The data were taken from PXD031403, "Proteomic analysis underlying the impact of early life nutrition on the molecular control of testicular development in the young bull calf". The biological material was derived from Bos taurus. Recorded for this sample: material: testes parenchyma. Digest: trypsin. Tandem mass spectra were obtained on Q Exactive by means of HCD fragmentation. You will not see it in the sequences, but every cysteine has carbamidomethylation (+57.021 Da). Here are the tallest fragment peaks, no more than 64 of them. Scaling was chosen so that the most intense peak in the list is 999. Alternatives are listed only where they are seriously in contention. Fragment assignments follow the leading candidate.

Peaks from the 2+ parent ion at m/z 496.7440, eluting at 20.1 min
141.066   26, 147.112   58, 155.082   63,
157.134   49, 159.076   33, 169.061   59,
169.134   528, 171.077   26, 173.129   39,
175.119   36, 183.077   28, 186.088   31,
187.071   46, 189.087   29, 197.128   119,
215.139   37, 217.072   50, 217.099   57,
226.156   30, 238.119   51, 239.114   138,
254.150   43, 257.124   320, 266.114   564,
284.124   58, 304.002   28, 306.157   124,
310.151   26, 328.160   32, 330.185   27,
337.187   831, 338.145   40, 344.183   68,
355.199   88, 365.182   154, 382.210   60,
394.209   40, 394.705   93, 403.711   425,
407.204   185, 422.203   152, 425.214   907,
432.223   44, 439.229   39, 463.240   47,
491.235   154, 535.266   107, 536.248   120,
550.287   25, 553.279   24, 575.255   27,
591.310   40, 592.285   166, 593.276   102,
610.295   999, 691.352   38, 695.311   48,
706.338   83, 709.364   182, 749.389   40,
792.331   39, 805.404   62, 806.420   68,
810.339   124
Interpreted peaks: 257.124 y2+ +HT, 328.160 y3+ +A, 425.214 y4+ +P, 553.279 y5+ +Q, 610.295 y6+ +G, 709.364 y7+ +V, 806.420 y8+ +P, 403.711 y8++, 432.223 y9++ +G, 187.071 b2+ +EG, 284.124 b3+ +P, 239.114 y2-H2O+, 310.151 y3-H2O+, 407.204 y4-H2O+, 535.266 y5-H2O+, 536.248 y5-NH3+, 592.285 y6-H2O+, 691.352 y7-H2O+, 394.705 y8-H2O++, 169.061 b2-H2O+, 266.114 b3-H2O+, 365.182 b4-H2O+, 422.203 b5-H2O+, 159.076 a2+, 155.082 GP internal, 169.134 PV-CO internal, 186.088 GQ internal, 197.128 PV internal, 254.150 GPV internal, 306.157 PAH internal, 382.210 PVGQ internal
Leading candidate: EGPVGQPAHT, probability 0.99
Mods: none; Calculated mass: 991.4723 Da; Mass error: +1.1 ppm; Explained intensity: 71%; Bond coverage: 8 of 9; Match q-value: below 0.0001; Species: Bos taurus; Order taken from the database: H9-T10